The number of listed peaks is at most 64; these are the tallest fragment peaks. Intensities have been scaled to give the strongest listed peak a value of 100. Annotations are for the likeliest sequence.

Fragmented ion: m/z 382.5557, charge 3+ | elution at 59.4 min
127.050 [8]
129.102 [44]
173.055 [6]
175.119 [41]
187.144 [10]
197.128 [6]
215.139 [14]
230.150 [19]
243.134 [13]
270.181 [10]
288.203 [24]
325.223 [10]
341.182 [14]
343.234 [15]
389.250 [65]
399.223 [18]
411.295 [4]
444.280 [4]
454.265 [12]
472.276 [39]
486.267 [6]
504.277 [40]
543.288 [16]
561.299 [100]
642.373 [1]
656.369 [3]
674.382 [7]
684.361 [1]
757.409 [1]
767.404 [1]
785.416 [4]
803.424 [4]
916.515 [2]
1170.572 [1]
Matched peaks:
internal GD	173.06
y1	175.12
internal TI-CO	187.14
internal TI-H2O	197.13
internal TI	215.14
b2	230.15
internal IE	243.13
y2	288.20
b3-H2O	325.22
b3	343.23
y3	389.25
a4	444.28
b4-H2O	454.27
b4	472.28
y4-H2O	486.27
y4	504.28
y5-H2O	543.29
y5	561.30
y6-H2O	656.37
y6	674.38
b7	757.41
y7-H2O	785.42
y7	803.42
y8	916.52
Call: TKIEIGDTIR
Conf.: 99%
Share of listed intensity explained: 82%
Protein: CST complex subunit STN1 (STN1, Q9H668)
Organism: Homo sapiens
Measured neutral mass: 1144.645 Da
Order not fixed by the main ion series: T1-K2

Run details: The material is from Homo sapiens. The sample: strain: MDA-MB-231; material: cell lysate; extract: RNA pull-down with biotinylated antisense probe, on-bead tryptic digest. The proteins had been digested by trypsin. Instrument and fragmentation method: Orbitrap Exploris 480, HCD.